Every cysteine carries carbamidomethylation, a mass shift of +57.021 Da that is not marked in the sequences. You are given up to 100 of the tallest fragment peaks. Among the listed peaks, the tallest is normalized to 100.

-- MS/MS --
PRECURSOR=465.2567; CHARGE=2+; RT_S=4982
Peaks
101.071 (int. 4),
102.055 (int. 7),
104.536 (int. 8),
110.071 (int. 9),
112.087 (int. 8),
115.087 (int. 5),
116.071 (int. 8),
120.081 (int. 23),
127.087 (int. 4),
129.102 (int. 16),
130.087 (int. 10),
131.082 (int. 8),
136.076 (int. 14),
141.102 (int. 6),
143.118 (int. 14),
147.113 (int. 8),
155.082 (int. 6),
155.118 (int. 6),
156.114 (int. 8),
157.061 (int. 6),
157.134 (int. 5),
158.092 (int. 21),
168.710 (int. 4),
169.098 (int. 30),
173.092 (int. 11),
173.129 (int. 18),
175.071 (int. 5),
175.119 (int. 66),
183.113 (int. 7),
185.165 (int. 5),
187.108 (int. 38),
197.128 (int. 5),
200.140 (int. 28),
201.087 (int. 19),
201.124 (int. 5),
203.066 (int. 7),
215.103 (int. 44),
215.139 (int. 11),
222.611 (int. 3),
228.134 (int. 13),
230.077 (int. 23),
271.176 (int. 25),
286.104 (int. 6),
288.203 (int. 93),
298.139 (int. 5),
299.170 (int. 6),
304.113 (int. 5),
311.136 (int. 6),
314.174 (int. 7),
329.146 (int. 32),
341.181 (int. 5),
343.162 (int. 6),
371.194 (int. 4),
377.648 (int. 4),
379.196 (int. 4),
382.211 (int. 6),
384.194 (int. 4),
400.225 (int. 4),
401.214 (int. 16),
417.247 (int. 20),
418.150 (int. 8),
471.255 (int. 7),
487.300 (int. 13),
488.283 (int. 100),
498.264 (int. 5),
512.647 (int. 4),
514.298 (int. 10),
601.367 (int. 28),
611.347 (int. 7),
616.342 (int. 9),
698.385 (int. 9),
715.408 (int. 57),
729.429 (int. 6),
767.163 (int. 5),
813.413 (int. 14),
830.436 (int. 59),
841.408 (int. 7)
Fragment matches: 175.12 y(1) +R, 288.20 y(2) +I, 417.25 y(3) +E, 488.28 y(4) +A, 601.37 y(5) +I, 715.41 y(6) +N, 830.44 y(7) +D, 215.10 b(2) +VD, 329.15 b(3) +N, 158.09 y(1)-NH3, 271.18 y(2)-NH3, 471.26 y(4)-NH3, 698.39 y(6)-NH3, 813.41 y(7)-NH3, 311.14 b(3)-H2O, 187.11 a(2), 173.09 internal AE-CO, 200.14 internal NI-CO, 201.09 internal AE, 228.13 internal NI, 230.08 internal DN, 299.17 internal NIA, 314.17 internal IAE, 343.16 internal DNI, 102.06 imm E, 112.09 imm R-NH3
Ranking:
1) VDNIAEIR, 0.99
Mods: none; Theoretical neutral mass: 928.4978 Da; Bond coverage: 7 of 7; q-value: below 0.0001; Protein match: Ribulose-phosphate 3-epimerase (rpe, A0ABR4RLI6); Residues: 189-196; Protein's organism: Bordetella bronchiseptica; Observed mass: 928.499 Da; Stretches of unproven order: none

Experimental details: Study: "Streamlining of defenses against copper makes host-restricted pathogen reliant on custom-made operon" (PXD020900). The sample is from Bordetella bronchiseptica. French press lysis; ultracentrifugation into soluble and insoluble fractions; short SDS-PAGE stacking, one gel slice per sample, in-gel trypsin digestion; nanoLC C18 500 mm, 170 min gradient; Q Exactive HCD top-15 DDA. Recorded for this sample: material: cells; medium: Stainer-Scholte medium. Digestion of the proteins employed trypsin. Analysis was carried out on Q Exactive.